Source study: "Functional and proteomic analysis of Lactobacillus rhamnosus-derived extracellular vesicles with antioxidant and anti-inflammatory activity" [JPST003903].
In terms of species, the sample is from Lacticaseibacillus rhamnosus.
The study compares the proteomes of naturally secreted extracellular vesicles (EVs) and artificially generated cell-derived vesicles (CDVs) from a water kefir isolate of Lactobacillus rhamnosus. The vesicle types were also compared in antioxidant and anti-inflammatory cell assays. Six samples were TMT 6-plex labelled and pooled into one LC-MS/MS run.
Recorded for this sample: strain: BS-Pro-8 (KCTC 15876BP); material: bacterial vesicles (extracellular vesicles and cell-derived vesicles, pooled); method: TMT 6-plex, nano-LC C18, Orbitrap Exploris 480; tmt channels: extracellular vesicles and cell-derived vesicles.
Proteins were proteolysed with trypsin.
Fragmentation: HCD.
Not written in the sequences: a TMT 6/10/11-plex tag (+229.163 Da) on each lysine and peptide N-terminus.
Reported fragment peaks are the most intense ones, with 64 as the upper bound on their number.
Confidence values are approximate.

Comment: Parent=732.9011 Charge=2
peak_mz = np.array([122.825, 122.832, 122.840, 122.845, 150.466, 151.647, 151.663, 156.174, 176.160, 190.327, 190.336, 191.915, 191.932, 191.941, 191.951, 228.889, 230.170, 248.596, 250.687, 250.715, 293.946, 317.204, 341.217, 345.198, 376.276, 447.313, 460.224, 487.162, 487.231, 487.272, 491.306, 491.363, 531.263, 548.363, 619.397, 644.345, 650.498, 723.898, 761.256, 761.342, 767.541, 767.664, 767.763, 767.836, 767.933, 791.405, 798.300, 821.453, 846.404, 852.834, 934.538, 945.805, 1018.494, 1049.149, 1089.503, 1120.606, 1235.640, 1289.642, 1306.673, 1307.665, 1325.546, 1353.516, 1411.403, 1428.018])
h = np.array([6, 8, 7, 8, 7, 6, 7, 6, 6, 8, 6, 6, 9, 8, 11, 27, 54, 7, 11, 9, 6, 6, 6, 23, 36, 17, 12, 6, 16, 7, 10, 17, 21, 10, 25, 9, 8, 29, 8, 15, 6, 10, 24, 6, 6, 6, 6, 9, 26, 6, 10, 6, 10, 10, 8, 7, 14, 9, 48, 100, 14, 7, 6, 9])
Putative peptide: N[Deamidated]GEISDATAK (0.99)
Modifications: deamidation on N1 | Elemental formula: C56[13C]8H107N13[15N]2O23 | Calculated monoisotopic mass: 1463.7873 Da | Precursor mass error: +0.2 ppm | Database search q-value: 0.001 | Observed mass: 1463.788 Da | Residues the ladder does not order: G2-E3, S5-D6
Identified fragments:
| m/z | ion |
|---|---|
| 230.17 | intact tag |
| 317.20 | a(1) |
| 345.20 | b(1) |
| 376.28 | y(1) |
| 447.31 | y(2) |
| 531.26 | b(3) |
| 548.36 | y(3) |
| 619.40 | y(4) |
| 644.35 | b(4) |
| 723.90 | precursor-H2O++ |
| 821.45 | y(6) |
| 846.40 | b(6) |
| 934.54 | y(7) |
| 1018.49 | b(8) |
| 1120.61 | y(9) |